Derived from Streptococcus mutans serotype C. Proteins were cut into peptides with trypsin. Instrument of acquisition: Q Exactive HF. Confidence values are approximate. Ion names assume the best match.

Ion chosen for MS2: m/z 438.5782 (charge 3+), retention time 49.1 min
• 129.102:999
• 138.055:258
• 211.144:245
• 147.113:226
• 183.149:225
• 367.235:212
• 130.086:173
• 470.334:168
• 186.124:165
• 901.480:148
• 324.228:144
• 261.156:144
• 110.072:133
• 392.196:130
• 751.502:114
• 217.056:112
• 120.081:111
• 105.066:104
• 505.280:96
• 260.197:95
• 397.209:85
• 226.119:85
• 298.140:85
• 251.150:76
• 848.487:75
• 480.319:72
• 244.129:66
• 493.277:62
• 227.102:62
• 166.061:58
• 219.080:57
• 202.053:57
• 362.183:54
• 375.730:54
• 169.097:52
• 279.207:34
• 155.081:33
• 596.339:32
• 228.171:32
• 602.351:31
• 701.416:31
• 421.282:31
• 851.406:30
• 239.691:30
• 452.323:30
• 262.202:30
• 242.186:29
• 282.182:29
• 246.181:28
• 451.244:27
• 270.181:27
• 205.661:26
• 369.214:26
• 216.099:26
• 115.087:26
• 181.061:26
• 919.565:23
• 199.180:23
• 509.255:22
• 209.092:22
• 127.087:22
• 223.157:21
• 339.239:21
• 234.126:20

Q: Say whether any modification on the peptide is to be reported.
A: Nope.

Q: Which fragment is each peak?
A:
147.11,y1+
246.18,y2+
602.35,y5+
701.42,y6+
848.49,y7+
493.28,y8++
216.10,b2+
129.10,y1-H2O+
130.09,y1-NH3+
228.17,y2-H2O+
110.07,immonium H
120.08,immonium F

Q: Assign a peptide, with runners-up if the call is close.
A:
1. SQIHFVENIVK - secure, 99%

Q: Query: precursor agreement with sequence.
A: Referenced to the computed m/z of 438.5786, the error is -0.9 ppm.